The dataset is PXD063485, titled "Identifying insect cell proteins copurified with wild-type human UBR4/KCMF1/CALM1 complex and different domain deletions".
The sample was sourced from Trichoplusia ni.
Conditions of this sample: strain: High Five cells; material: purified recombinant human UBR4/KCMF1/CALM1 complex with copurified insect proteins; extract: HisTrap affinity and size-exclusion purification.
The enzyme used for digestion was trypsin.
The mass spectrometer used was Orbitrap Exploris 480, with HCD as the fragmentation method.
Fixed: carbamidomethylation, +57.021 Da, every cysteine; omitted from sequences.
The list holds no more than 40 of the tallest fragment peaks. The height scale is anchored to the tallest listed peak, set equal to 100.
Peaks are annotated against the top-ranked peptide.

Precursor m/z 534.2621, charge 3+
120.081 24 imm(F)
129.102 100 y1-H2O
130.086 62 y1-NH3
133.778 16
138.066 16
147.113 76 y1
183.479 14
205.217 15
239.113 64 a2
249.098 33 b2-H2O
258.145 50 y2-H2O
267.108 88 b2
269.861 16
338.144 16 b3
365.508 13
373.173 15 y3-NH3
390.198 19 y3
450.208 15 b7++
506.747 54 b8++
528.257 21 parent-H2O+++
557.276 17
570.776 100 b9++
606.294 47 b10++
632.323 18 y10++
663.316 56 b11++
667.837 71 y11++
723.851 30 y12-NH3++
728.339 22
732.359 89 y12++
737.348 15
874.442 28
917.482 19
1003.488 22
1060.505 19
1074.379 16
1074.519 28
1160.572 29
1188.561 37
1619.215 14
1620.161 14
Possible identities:
1) HEAFERELQANEK (99%)
Modifications: none
Elemental formula: C68H105N21O24
Mass error: +0.2 ppm
Share of listed intensity explained: 74%
Protein match: Spectrin beta chain, non-erythrocytic 1 isoform X1 (LOC113507246, A0A7E5WZP3)
Organism: Trichoplusia ni
Residues whose order the peaks leave open: F4-E7